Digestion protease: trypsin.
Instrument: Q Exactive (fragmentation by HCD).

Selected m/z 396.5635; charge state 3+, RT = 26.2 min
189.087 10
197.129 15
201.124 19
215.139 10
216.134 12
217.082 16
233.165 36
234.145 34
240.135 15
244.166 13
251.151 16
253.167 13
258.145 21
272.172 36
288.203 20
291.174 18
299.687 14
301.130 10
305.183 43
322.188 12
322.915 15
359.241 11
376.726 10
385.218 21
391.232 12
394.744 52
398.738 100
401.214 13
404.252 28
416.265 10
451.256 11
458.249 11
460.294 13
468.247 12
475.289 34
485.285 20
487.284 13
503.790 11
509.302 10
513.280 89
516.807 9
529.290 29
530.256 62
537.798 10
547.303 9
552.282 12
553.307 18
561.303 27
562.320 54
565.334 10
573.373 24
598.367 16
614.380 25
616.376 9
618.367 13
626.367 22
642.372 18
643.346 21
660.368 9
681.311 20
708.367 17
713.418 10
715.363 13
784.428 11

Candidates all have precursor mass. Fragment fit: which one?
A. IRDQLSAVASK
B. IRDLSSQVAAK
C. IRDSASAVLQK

The peptide is IRDQLSAVASK (A). Matches (b and y ions) = 10 for A, 2 for B and 3 for C.

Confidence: 0.99
Peak annotations:
y(2)	234.145
y(3)	305.183
y(4)	404.252
y(5)	475.289
y(6)	562.320
y(10)²⁺	537.798
b(3)	385.218
b(4)	513.280
b(5)	626.367
b(7)	784.428
y(2)-H2O	216.134
y(10)-NH3²⁺	529.290
b(2)-NH3	253.167
a(4)	485.285
a(5)	598.367
internal SAV-H2O	240.135
internal SAV	258.145